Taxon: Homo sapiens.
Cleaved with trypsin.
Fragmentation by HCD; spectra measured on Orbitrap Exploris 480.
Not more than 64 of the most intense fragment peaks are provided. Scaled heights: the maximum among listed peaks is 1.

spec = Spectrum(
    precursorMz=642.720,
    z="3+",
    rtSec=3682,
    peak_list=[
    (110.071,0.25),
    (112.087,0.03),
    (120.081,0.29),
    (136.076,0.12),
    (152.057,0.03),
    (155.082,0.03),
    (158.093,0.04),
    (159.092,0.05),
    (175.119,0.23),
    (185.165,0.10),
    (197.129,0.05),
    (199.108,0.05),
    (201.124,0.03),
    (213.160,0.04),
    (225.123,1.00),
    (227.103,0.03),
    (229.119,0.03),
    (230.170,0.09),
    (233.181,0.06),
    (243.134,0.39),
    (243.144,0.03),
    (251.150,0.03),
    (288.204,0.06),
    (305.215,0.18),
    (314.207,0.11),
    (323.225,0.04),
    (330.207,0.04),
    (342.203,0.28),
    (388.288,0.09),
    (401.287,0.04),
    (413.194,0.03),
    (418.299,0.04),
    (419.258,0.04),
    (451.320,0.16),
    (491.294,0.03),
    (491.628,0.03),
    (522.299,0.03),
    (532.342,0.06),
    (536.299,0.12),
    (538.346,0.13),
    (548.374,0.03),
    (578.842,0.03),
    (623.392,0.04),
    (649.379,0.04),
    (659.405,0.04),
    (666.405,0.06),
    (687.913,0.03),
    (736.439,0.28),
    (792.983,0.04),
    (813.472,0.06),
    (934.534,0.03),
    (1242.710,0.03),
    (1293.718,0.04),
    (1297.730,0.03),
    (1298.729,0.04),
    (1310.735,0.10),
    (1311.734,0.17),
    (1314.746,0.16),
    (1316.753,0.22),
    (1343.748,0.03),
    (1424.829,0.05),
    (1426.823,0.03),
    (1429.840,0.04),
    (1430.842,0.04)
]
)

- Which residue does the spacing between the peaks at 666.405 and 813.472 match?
  The gap is 147.067, which matches phenylalanine (F), residue mass 147.068.

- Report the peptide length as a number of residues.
  13 residues long.

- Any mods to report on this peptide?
  Yes, the peptide is modified: acetylation on the N-terminus and a TMTpro tag on K7.

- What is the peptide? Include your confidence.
  [Acetyl]-SLVIPEK[TMTpro]FQHILR
Match confidence: 0.99

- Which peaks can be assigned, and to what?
  m/z 225.123: b2-H2O+
m/z 243.134: b2+
m/z 120.081: imm F
m/z 736.439: y9++
m/z 342.203: b3+
m/z 110.071: imm H
m/z 175.119: y1+
m/z 305.215: tag ion
m/z 538.346: y4+
m/z 314.207: a3+
m/z 185.165: internal LV-CO
m/z 813.472: y6+
m/z 666.405: y5+
m/z 288.204: y2+
m/z 199.108: internal PE-CO
m/z 623.392: y7++
m/z 792.983: y10++
m/z 401.287: y3+
m/z 649.379: y5-NH3+
m/z 213.160: internal LV
m/z 659.405: internal PEK[TMTpro]
m/z 158.093: y1-NH3+
m/z 687.913: y8++
m/z 227.103: internal PE
m/z 112.087: imm R-NH3
m/z 934.534: internal PEK[TMTpro]FQ
m/z 251.150: internal HI
m/z 413.194: internal FQH

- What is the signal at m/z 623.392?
  The peak at m/z 623.392 is assigned to y7++, which represents the last 7 residues (KFQHILR), charge 2+.

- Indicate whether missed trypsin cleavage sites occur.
  1, located after K7.